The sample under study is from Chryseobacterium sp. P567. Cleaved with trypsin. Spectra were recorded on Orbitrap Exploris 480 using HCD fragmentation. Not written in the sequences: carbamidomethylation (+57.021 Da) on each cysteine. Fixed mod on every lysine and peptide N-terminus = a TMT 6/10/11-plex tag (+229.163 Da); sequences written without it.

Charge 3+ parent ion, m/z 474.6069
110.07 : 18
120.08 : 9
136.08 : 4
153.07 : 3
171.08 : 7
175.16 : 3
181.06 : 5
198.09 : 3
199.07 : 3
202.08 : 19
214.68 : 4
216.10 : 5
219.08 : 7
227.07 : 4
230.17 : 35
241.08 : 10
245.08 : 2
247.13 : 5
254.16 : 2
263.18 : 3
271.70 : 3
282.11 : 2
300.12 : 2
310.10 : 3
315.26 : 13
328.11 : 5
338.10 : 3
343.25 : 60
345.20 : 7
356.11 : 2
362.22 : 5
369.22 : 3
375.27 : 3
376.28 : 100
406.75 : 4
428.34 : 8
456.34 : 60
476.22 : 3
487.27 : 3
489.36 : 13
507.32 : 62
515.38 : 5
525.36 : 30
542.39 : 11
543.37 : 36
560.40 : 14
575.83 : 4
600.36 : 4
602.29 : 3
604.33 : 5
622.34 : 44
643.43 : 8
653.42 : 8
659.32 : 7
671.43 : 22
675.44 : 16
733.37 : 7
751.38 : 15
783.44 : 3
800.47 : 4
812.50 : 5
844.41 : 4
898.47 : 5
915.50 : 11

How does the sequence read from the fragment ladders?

The precursor ion (m/z 474.6069, charge 3+) has a neutral mass of 1420.799 Da.

Reading from the C-terminal end, the y series starts at water plus a proton (19.018):
y1 376.28: +357.26 = K(+229.16)
y2 507.32: +131.04 = M
y3 622.34: +115.02 = D
y4 751.38: +129.04 = E
Remainder from the last y ion to MH+: 670.43 = a gap of unknown composition

In the b series, reading runs from the N-terminus and begins at a proton (1.007):
b1 343.25: +342.24 = L/I with the terminal +229.16
b2 456.34: +113.09 = L/I
b3 543.37: +87.03 = S
b4 671.43: +128.06 = Q
b5 800.47: +129.04 = E
b6 915.50: +115.03 = D
Interval from the last b ion to the full peptide (MH+ less H2O): 488.30 = possibly K(+229.16) + M (order not shown)

The matched sequence, LISQEDMK, has a theoretical mass of 1420.800 Da. The ladders do not distinguish L from I.

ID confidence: very strong, 99%
Peak assignments: 376.28 (y1), 507.32 (y2), 254.16 (y2++), 622.34 (y3), 751.38 (y4), 343.25 (b1), 456.34 (b2), 543.37 (b3), 671.43 (b4), 800.47 (b5), 915.50 (b6), 604.33 (y3-H2O), 733.37 (y4-H2O), 525.36 (b3-H2O), 653.42 (b4-H2O), 783.44 (b5-NH3), 898.47 (b6-NH3), 315.26 (a1), 428.34 (a2), 515.38 (a3), 643.43 (a4), 198.09 (int(SQ-H2O)), 216.10 (int(SQ)), 227.07 (int(ED-H2O)), 245.08 (int(ED)), 230.17 (cleaved tag)